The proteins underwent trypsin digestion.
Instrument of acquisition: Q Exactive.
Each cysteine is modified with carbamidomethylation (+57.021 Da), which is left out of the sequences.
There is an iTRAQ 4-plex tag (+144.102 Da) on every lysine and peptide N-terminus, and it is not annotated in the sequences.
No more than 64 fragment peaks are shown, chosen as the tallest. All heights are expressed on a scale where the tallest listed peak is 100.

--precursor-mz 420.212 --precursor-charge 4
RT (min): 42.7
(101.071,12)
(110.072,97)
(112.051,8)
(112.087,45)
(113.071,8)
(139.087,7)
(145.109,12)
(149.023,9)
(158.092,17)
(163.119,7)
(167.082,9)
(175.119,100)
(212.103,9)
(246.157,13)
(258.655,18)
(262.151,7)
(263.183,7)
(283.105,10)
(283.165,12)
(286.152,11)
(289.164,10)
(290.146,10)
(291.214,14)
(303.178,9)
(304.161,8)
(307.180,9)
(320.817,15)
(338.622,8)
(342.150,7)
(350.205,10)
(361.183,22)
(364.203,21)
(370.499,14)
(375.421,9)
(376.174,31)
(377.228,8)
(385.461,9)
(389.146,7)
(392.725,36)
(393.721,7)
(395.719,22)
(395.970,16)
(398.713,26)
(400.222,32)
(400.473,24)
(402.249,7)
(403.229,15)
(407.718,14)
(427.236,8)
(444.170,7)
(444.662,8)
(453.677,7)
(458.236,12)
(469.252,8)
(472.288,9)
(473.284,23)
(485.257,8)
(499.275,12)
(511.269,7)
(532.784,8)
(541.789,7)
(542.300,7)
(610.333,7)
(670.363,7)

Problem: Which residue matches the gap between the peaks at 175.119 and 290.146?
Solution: Subtraction gives 115.027, which matches the residue mass of aspartate (D) (115.027).

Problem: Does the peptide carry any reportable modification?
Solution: Yes: phosphorylation on S7.

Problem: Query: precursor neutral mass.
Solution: In daltons, 1676.819, from (m/z − 1.00728) × 4.

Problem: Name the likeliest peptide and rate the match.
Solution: GTGRPNS[+79.9663]PQRLDR
Reliability: 0.99

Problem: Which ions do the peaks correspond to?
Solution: y1+ (175.119), imm(R-NH3) (112.087), y6++ (392.725), b7-H3PO4++ (398.713), precursor-H3PO4++++ (395.719), b6++ (364.203), b4++ (258.655), y1-NH3+ (158.092), precursor-H3PO4++++ 13C (395.970), y3+ (403.229), b4-NH3+ (499.275), imm(Q) (101.071), intact tag (145.109), y2+ (290.146), b2+ (303.178), b5++ (307.180), y7-H3PO4++ (427.236), y9-H3PO4++ (532.784), y6+++ (262.151), b9-H3PO4++ (511.269), y5-NH3+ (670.363), y4-NH3+ (542.300), internal-PQRLD (610.333)